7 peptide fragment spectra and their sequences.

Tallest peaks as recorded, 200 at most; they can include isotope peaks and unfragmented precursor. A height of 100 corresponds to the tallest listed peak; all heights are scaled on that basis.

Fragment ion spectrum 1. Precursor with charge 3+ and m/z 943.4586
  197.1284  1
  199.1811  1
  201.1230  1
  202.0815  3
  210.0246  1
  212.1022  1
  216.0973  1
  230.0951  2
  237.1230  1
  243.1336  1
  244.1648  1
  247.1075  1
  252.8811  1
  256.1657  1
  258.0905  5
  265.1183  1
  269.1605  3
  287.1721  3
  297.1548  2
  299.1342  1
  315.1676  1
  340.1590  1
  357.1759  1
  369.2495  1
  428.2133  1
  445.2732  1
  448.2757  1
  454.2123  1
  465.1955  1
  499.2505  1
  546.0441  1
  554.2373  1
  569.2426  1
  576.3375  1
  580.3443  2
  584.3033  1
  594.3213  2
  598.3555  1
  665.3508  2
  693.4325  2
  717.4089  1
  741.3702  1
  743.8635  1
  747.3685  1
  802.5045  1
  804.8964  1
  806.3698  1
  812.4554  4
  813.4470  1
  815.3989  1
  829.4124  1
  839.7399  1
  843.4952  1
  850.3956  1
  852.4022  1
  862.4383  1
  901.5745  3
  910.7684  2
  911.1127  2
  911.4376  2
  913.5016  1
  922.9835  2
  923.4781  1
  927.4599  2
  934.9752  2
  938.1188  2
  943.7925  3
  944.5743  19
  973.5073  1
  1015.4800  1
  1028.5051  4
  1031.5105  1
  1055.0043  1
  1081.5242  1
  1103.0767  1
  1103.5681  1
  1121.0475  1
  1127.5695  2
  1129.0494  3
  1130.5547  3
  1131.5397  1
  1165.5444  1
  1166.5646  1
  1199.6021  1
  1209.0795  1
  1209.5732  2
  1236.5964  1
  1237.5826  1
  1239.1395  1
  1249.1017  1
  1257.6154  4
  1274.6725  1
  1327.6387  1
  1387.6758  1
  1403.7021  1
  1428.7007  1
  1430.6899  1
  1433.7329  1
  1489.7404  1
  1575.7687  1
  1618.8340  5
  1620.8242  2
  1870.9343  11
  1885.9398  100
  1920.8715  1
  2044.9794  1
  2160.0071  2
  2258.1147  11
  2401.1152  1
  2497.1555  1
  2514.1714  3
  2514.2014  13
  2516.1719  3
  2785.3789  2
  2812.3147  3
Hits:
1. GGSLPC(+57.02)PVDANGKFTAEVTDFAGQYVK | probable, 90%
PTMs: carbamidomethylation on C6
Monoisotopic mass: 2827.3487 Da
Observed mass: 2827.354 Da
What each peak is:
y4^2: 269.1605
y5: 594.3213
y6: 665.3508
y8: 927.4599
y9: 1028.5051
y10: 1127.5695
y12: 1327.6387
y13: 1428.7007
y14: 1575.7687
y21^2: 1129.0494
y22^2: 1209.0795
y23: 2514.2014
y23^2: 1257.6154
b3: 202.0815
b4: 315.1676
y23-17: 2497.1555
y23-17^2: 1249.1017
b4-18: 297.1548
b6-18: 554.2373
a4: 287.1721
y22^2 M+1: 1209.5732

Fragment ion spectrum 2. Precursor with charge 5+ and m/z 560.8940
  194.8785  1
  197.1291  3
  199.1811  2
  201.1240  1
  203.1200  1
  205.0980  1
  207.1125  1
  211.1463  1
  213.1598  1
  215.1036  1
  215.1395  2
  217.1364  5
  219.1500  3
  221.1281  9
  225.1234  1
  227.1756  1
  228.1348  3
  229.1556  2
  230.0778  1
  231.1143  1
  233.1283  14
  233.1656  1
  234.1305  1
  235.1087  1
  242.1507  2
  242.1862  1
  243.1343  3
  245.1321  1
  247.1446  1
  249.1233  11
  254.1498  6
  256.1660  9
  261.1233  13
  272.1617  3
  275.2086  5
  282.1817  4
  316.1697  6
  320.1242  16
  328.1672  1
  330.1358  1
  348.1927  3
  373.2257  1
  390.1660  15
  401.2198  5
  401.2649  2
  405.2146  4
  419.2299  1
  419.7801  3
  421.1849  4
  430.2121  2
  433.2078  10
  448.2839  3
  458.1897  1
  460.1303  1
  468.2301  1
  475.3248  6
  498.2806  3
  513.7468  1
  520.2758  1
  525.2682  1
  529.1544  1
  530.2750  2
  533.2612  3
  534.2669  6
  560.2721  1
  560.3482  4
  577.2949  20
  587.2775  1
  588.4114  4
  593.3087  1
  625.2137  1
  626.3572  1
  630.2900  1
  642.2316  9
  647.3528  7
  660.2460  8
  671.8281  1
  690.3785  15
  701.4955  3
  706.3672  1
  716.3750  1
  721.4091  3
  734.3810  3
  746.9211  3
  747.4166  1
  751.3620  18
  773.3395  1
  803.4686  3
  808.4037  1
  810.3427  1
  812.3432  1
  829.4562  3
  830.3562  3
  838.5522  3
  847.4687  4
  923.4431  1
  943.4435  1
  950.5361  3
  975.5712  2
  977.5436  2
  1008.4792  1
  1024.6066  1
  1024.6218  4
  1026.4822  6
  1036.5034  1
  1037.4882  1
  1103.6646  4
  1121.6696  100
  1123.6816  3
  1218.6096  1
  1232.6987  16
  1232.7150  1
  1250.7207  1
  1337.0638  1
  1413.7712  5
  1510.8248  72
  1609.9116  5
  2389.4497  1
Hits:
1. INDDDSLGITFVPYEPGEHLISIKK | confident, 99%
PTMs: none
Monoisotopic mass: 2799.4331 Da
Observed mass: 2799.434 Da
What each peak is:
y2: 275.2086
y4: 475.3248
y5: 588.4114
y6: 701.4955
y7: 838.5522
y7^2: 419.7801
y9: 1024.6218
y10: 1121.6696
y11: 1250.7207
y12: 1413.7712
y13: 1510.8248
y14: 1609.9116
b2: 228.1348
b4: 458.1897
b6: 660.2460
b7: 773.3395
b8: 830.3562
b9: 943.4435
y10-18: 1103.6646
y11-18: 1232.6987
y13-18^2: 746.9211
y17-17^2: 977.5436
b6-18: 642.2316
b8-18: 812.3432
b10-18: 1026.4822
VP internal: 197.1291
LI-28 internal: 199.1811
SL internal: 201.1240
IT internal: 215.1395
FV-28 internal: 219.1500
TF-28 internal: 221.1281
LI internal: 227.1756
ND internal: 230.0778
TF-18 internal: 231.1143
PY-28 internal: 233.1283
IK internal: 242.1862
FV internal: 247.1446
TF internal: 249.1233
GIT-18 internal: 254.1498
PY internal: 261.1233
GIT internal: 272.1617
TFV internal: 348.1927
PYE internal: 390.1660
GITF internal: 419.2299
PGEH internal: 421.1849
NDDD internal: 460.1303
PGEHL internal: 534.2669
PGEHLI internal: 647.3528
PY-28 internal M+1: 234.1305
y13-18^2 M+1: 747.4166

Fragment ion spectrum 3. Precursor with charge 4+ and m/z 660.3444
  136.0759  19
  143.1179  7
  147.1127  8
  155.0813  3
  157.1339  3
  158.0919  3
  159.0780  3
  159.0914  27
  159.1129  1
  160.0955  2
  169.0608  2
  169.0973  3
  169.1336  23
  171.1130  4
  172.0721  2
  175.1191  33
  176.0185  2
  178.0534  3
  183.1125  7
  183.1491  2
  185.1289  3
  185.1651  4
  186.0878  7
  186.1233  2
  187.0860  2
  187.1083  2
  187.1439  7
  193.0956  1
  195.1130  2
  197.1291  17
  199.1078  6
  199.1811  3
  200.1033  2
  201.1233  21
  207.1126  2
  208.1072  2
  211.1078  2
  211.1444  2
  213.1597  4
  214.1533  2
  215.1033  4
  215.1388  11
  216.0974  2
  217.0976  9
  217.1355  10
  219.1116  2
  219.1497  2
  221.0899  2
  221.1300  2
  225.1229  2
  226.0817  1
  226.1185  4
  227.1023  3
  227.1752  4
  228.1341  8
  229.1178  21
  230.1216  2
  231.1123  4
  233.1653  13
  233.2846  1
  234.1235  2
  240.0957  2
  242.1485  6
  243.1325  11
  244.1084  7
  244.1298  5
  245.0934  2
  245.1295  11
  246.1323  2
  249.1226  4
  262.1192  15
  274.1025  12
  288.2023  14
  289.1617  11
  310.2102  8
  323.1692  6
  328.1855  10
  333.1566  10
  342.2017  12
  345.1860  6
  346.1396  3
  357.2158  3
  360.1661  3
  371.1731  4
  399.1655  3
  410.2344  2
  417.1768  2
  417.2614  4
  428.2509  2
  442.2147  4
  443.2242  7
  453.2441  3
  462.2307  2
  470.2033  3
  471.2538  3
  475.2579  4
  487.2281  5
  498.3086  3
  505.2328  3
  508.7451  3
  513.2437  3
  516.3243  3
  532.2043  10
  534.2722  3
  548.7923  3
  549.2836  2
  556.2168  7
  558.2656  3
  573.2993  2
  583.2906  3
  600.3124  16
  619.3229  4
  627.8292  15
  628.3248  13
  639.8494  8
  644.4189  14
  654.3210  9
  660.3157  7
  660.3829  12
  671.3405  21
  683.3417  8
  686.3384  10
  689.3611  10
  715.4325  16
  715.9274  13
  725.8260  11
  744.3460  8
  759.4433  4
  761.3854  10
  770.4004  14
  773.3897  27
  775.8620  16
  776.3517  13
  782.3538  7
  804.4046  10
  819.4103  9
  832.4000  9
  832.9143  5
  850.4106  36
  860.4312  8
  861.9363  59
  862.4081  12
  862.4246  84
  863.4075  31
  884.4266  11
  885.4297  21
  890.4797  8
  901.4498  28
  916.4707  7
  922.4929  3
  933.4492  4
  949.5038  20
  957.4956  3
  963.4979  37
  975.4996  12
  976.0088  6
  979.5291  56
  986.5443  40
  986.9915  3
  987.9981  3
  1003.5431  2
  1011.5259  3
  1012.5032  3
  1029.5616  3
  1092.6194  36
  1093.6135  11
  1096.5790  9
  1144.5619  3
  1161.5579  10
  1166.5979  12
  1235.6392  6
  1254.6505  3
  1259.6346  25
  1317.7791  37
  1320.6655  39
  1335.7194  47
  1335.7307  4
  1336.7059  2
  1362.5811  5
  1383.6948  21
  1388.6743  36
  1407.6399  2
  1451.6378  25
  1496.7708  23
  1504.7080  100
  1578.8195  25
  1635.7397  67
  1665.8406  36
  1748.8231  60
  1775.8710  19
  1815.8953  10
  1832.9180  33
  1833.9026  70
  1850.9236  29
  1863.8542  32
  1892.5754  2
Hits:
1. FNAATIAVQGSGWGWLGYDKVNKR | confident, 99%
PTMs: none
Monoisotopic mass: 2637.3452 Da
Observed mass: 2637.348 Da
What each peak is:
y1: 175.1191
y3: 417.2614
y4: 516.3243
y5: 644.4189
y6: 759.4433
y7: 922.4929
y8: 979.5291
y9: 1092.6194
y10^2: 639.8494
y11: 1335.7194
y13: 1578.8195
y14: 1665.8406
y15^2: 861.9363
y16: 1850.9236
y17^2: 975.4996
b2: 262.1192
b3: 333.1566
b5: 505.2328
b7: 689.3611
b9: 916.4707
y1-17: 158.0919
y7-17^2: 453.2441
y16-18: 1832.9180
y16-17: 1833.9026
b2-18: 244.1084
b2-17: 245.0934
b5-18: 487.2281
b6-18: 600.3124
b7-18: 671.3405
a2: 234.1235
AAT-18 internal: 226.1185
AAT internal: 244.1298
immonium Y: 136.0759
immonium W: 159.0914
immonium W M+1: 160.0955
y17^2 M+1: 976.0088
y9 M+1: 1093.6135

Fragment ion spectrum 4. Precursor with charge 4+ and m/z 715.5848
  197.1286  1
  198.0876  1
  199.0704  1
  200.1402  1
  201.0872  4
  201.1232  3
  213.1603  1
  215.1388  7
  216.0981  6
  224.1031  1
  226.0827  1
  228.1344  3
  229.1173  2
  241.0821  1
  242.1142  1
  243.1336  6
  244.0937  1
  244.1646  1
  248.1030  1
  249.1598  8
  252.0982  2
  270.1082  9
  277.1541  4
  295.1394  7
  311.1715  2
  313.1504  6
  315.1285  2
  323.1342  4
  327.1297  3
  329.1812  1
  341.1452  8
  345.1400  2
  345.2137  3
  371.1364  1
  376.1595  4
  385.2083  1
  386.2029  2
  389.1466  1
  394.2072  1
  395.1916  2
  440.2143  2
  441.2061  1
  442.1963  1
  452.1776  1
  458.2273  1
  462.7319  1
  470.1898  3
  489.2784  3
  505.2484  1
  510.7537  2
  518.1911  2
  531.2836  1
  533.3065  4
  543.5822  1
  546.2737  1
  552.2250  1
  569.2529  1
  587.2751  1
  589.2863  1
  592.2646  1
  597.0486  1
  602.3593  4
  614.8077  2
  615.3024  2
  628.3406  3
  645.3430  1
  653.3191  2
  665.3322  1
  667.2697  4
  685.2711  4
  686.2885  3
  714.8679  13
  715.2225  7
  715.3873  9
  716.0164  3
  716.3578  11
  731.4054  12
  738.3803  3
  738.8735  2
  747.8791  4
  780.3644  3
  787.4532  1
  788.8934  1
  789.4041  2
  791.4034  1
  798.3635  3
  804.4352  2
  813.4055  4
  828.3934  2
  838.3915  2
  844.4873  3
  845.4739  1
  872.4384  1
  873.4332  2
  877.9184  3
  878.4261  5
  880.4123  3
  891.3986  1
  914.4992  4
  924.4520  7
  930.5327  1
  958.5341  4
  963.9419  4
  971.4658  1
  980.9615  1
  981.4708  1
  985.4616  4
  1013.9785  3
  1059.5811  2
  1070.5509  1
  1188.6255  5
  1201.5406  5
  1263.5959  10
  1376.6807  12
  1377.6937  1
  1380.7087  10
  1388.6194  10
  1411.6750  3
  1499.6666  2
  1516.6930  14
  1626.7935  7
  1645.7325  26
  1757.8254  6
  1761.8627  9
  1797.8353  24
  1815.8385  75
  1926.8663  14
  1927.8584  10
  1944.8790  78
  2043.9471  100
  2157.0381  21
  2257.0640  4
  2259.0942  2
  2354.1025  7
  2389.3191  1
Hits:
1. EGTAENTIVEGLEQC(+57.02)HATDRDTSGIR | probable, 90%
PTMs: carbamidomethylation on C15
Monoisotopic mass: 2858.3101 Da
Observed mass: 2858.310 Da
What each peak is:
y5: 533.3065
y7: 804.4352
y9^2: 510.7537
y10^2: 546.2737
y11^2: 614.8077
y12: 1388.6194
y13: 1516.6930
y14: 1645.7325
y16: 1815.8385
y17: 1944.8790
y18: 2043.9471
y19: 2157.0381
y7-17^2: 394.2072
y13-17: 1499.6666
y16-18: 1797.8353
y17-18: 1926.8663
y17-18^2: 963.9419
y18-17^2: 1013.9785
y21-18: 2354.1025
b3-18: 270.1082
b4-18: 341.1452
b5-18: 470.1898
b7-18: 685.2711
b8-18: 798.3635
TI-18 internal: 197.1286
NT-18 internal: 198.0876
AE internal: 201.0872
VE-28 internal: 201.1232
IV internal: 213.1603
TI internal: 215.1388
NT internal: 216.0981
EN-18 internal: 226.0827
VE internal: 229.1173
LE internal: 243.1336
EN internal: 244.0937
NTI-18 internal: 311.1715
AEN internal: 315.1285
ENT-18 internal: 327.1297
NTI internal: 329.1812
ENT internal: 345.1400
ENTI internal: 458.2273
y17-18 M+1: 1927.8584

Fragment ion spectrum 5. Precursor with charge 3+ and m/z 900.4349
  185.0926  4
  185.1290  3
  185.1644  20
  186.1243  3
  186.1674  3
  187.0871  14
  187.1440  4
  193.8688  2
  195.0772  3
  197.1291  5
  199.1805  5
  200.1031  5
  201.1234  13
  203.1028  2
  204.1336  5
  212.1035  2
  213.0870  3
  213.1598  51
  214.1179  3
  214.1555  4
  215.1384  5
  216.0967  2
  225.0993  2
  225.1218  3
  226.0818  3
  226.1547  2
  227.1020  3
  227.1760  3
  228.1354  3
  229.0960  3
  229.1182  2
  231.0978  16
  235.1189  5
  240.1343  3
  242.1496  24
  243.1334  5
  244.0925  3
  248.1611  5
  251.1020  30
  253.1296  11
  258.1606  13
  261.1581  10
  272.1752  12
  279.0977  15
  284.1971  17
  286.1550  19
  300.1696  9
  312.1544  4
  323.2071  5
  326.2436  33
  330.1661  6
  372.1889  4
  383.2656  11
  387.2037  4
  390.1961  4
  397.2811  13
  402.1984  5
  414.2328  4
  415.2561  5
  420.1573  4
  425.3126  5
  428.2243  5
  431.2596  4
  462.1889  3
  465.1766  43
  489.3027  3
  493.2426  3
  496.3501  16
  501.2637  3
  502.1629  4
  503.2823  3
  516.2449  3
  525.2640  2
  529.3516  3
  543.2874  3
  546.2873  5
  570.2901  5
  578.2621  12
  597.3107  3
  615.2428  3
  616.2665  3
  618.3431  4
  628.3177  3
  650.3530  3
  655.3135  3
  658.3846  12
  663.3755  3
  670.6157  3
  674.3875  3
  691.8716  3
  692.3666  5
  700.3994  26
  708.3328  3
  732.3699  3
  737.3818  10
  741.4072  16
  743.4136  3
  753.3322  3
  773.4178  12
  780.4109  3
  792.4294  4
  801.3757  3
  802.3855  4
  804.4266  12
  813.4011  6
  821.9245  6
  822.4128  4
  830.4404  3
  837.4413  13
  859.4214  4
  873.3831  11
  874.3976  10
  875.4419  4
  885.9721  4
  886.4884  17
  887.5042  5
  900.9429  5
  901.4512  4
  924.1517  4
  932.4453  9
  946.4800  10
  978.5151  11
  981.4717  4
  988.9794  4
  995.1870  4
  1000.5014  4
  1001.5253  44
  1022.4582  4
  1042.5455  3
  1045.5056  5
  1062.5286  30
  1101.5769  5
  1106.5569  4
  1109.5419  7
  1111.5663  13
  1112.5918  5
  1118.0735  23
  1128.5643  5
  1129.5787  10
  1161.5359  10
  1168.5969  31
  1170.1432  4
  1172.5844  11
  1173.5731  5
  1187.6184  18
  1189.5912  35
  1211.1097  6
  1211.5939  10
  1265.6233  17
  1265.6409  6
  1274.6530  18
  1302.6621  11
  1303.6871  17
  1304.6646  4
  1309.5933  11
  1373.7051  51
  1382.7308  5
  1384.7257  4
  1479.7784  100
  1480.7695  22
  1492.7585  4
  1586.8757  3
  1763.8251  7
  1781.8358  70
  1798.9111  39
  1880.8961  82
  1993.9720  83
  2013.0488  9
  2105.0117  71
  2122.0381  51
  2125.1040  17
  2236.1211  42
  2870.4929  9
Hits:
1. DYWLQIVC(+57.02)ENLHQYYKDQVGK | confident, 99%
PTMs: carbamidomethylation on C8
Monoisotopic mass: 2698.2850 Da
Observed mass: 2698.283 Da
What each peak is:
y2: 204.1336
y4: 431.2596
y5: 546.2873
y6: 674.3875
y7: 837.4413
y8: 1000.5014
y9: 1128.5643
y10: 1265.6233
y12: 1492.7585
y14: 1781.8358
y15: 1880.8961
y16: 1993.9720
y17: 2122.0381
y18^2: 1118.0735
y19^2: 1211.1097
b2: 279.0977
b3: 465.1766
b4: 578.2621
y2-18: 186.1243
y4-17: 414.2328
y14-18: 1763.8251
y15-17^2: 932.4453
y16-17^2: 988.9794
y17-17: 2105.0117
y18-17^2: 1109.5419
b6-17: 802.3855
a2: 251.1020
KDQ internal: 372.1889

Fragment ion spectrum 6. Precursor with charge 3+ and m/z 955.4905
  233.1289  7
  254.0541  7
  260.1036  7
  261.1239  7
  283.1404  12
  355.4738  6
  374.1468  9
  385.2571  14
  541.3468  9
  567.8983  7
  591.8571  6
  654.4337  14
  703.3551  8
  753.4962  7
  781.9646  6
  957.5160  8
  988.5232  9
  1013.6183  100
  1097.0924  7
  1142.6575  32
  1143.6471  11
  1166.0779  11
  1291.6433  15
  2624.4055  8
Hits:
1. QSLTWSDTPMALEYVEPYVIGVLPR | probable, 90%
PTMs: none
Monoisotopic mass: 2863.4466 Da
Observed mass: 2863.450 Da
What each peak is:
y3: 385.2571
y5: 541.3468
y6: 654.4337
y7: 753.4962
y9: 1013.6183
y10: 1142.6575
PY-28 internal: 233.1289
PY internal: 261.1239

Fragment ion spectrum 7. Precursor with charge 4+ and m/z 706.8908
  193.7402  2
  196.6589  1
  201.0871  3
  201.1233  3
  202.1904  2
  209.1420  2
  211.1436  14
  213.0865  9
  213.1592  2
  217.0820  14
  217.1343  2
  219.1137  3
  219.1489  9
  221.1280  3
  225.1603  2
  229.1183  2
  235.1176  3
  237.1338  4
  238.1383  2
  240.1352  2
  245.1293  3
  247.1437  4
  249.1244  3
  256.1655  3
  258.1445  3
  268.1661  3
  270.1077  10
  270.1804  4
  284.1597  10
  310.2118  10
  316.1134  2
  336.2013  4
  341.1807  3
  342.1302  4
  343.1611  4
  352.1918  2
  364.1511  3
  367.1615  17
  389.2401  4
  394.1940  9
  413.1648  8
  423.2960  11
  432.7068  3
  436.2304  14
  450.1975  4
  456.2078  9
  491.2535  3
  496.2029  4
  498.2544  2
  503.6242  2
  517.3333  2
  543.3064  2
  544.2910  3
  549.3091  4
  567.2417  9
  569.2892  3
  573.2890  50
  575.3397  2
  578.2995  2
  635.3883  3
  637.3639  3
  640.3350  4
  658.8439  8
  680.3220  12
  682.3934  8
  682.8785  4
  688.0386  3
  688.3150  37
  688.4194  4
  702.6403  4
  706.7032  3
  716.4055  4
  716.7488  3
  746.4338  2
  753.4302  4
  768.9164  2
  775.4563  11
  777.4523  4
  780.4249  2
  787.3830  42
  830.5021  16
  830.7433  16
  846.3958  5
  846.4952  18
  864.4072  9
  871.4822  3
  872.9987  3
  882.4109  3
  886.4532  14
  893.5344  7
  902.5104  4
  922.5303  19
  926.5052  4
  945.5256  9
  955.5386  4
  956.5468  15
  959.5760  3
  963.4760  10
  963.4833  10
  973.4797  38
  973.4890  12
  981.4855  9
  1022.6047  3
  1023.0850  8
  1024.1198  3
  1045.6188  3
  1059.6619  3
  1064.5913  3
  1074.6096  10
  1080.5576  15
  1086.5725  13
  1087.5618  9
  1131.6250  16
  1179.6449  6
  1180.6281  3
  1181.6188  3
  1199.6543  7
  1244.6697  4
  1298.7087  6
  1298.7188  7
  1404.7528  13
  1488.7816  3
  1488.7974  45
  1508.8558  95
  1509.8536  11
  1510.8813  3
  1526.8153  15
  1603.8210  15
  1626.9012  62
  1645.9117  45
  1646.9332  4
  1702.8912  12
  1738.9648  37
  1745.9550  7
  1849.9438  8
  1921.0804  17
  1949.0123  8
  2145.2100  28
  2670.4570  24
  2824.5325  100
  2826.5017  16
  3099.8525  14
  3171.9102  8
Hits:
1. PGPDEAITTVVVHPIVLLSVVDHFNR | confident, 99%
PTMs: none
Monoisotopic mass: 2823.5283 Da
Observed mass: 2823.534 Da
What each peak is:
y3: 436.2304
y4: 573.2890
y5: 688.3150
y6: 787.3830
y6^2: 394.1940
y7: 886.4532
y8: 973.4890
y9: 1086.5725
y10: 1199.6543
y11: 1298.7188
y13: 1508.8558
y13^3: 503.6242
y14: 1645.9117
y14^3: 549.3091
y15^2: 872.9987
y16^2: 922.5303
y19: 2145.2100
y20^3: 753.4302
y24: 2670.4570
b4: 367.1615
b5: 496.2029
b6: 567.2417
b7: 680.3220
b9: 882.4109
b10: 981.4855
b11: 1080.5576
b13^2: 658.8439
b15: 1526.8153
b17: 1738.9648
y19-17^2: 1064.5913
b9-18: 864.4072
b10-18: 963.4760
b19-18: 1921.0804
precursor-17^4: 702.6403
precursor: 2824.5325
EA internal: 201.0871
TV internal: 201.1233
PI internal: 211.1436
PD internal: 213.0865
IV internal: 213.1592
HP internal: 235.1176
VH internal: 237.1338
GPD internal: 270.1077
PIV internal: 310.2118
DEA internal: 316.1134
VVH internal: 336.2013
PDE internal: 342.1302
PDEA internal: 413.1648
PIVL internal: 423.2960
VH internal M+1: 238.1383
y13 M+1: 1509.8536

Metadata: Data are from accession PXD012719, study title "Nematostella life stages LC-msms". The material is from Nematostella vectensis. Enzyme: trypsin. The data come from Q Exactive. Peaks come from MaxQuant's processed lists, in which most multiply charged fragments are given as 1+.